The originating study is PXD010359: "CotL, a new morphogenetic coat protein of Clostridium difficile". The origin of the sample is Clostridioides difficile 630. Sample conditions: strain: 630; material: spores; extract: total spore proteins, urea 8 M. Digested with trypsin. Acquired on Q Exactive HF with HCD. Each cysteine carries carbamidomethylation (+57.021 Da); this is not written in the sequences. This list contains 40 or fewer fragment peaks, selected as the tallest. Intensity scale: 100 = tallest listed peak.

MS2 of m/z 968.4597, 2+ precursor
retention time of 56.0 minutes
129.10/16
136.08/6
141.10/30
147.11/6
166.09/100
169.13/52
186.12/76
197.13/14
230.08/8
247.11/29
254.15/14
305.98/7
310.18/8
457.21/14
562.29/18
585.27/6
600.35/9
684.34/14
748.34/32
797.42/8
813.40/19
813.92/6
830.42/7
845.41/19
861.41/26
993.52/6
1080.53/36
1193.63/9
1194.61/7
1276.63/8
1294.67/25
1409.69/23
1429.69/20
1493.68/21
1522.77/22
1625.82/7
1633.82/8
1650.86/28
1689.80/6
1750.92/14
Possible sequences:
#1 VM(+15.99)PVGCNSTIIYQM(+15.99)YK	90%
Calculated mass: 1934.8940 Da | Error: +5.6 ppm | Bond coverage: 9 of 15 | Species: Clostridioides difficile
Explained peaks: y1-H2O 129.10 | immonium Y 136.08 | y1 147.11 | b2 247.11 | PVG internal 254.15 | y2 310.18 | y3 457.21 | y4 585.27 | y5-CH4SO 684.34 | y5 748.34 | y6-CH4SO 797.42 | y14-CH4SO++ 813.40 | y14++ 845.41 | y6 861.41 | y10 1276.63 | y12-CH4SO 1429.69 | y12 1493.68 | y14 1689.80